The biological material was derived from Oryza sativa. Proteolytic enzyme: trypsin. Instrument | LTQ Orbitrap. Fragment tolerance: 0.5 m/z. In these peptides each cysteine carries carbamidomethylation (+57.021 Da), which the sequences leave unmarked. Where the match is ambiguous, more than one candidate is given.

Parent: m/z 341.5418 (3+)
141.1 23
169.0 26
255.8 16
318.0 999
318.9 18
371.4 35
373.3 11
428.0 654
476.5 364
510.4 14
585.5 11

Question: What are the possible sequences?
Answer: APLRPDVVR (almost certain, 99%)

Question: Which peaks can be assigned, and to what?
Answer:
373.3: y3+
585.5: y5+
371.4: y6++
428.0: y7++
476.5: y8++
318.0: y8+++
169.0: b2+
141.1: a2+

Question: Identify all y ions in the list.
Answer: y3, y5, y6, y7 and y8.